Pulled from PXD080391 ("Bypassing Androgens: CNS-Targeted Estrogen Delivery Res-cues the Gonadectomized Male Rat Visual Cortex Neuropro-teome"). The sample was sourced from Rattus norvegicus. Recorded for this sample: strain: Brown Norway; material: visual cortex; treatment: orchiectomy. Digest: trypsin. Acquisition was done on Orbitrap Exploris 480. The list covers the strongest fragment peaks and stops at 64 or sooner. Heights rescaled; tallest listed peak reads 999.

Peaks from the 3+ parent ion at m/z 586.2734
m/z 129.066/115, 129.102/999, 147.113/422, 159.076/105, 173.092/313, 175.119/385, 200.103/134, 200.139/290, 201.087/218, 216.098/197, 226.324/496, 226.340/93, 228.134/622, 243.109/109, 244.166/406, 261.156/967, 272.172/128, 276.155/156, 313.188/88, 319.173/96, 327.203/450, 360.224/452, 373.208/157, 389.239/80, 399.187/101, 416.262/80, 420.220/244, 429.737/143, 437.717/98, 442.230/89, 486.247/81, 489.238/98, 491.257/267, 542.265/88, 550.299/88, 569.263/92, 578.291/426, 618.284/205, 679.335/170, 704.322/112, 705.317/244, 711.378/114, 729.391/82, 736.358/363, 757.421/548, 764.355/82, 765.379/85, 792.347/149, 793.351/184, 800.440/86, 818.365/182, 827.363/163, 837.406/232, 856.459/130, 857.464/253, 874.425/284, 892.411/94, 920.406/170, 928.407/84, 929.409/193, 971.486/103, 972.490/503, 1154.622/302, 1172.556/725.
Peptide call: SRTGSESSQTGTSATSGR, 99%
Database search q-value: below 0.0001 | Protein's organism: Rattus norvegicus | Observed mass: 1755.798 Da
Marked peaks: y1 at 175.12, y3 at 319.17, y4 at 420.22, b5 at 489.24, y5 at 491.26, y6 at 578.29, b6 at 618.28, y7 at 679.34, b7 at 705.32, y8 at 736.36, a8 at 764.36, b8 at 792.35, y9 at 837.41, a9 at 892.41, b9 at 920.41